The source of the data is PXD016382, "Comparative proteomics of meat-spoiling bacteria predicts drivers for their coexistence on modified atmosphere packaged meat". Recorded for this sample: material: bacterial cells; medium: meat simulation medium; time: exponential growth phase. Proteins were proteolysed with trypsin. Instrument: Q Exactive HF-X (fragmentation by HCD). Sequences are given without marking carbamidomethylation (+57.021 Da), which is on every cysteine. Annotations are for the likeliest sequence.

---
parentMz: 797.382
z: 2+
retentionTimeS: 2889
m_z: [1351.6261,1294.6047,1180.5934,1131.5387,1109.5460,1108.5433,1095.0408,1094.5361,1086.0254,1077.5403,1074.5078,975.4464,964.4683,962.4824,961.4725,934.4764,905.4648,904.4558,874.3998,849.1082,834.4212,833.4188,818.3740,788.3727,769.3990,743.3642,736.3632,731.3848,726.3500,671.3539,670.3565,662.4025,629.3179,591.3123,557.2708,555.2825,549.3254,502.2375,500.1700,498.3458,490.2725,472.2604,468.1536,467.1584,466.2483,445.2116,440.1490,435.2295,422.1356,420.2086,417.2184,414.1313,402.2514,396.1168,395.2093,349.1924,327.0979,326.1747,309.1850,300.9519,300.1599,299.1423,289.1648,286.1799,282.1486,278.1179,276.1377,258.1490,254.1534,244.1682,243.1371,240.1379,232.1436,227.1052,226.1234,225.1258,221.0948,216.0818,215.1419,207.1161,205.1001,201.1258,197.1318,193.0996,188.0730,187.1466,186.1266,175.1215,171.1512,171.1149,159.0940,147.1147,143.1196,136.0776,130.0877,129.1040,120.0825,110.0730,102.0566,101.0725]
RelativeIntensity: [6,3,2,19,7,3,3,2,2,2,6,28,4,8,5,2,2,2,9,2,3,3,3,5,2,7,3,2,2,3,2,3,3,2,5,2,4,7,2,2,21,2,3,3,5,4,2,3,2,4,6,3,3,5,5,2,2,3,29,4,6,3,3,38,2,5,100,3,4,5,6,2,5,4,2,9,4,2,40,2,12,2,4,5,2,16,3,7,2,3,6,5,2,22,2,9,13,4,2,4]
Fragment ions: 175.1215 = y1 +R | 232.1436 = y2 +G | 395.2093 = y3 +Y | 466.2483 = y4 +A | 629.3179 = y5 +Y | 743.3642 = y6 +N | 874.3998 = y7 +M | 975.4464 = y8 +T | 1074.5078 = y9 +V | 1131.5387 = y10 +G | 1294.6047 = y11 +Y | 1351.6261 = y12 +G | 243.1371 = b2 +EL | 300.1599 = b3 +G | 557.2708 = y10-H2O++ | 225.1258 = b2-H2O | 282.1486 = b3-H2O | 445.2116 = b4-H2O | 502.2375 = b5-H2O | 102.0566 = a1 | 215.1419 = a2 | 788.3727 = precursor-H2O++ | 240.1379 = int. GVT-H2O | 258.1490 = int. GVT | 278.1179 = int. GYG | 136.0776 = immonium Y
Peptide candidates:
1. ELGYGVTMNYAYGR 0.99
Modified residues: none; Elemental formula: C71H104N18O22S; Monoisotopic mass: 1592.7293 Da; Intensity explained: 33%; Cleavages seen: 12 of 13; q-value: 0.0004; Taxon: Carnobacterium maltaromaticum; Order not shown by the fragments: E1-L2